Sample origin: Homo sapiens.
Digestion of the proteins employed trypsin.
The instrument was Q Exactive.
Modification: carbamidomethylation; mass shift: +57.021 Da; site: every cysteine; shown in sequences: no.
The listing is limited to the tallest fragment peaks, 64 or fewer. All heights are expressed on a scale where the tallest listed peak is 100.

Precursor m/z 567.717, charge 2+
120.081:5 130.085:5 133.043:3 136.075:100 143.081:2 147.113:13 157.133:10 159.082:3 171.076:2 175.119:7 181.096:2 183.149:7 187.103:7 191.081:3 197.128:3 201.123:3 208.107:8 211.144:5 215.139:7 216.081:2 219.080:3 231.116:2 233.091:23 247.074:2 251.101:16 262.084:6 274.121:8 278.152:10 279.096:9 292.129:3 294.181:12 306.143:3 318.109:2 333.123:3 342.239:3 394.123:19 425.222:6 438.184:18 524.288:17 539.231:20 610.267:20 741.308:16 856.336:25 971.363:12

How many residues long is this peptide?
The peptide has 9 residues.

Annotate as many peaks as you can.
147.113 y1
278.152 y2
438.184 y3
539.231 y4
610.267 y5
741.308 y6
856.336 y7
971.363 y8
279.096 b2
394.123 b3
130.085 y1-NH3
251.101 a2
219.080 internal DM-CO
247.074 internal DM
262.084 internal TC
318.109 internal DMA
333.123 internal ATC
133.043 immonium C(cam)
136.075 immonium Y

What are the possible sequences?
YDDMATCMK
Reliability: 0.99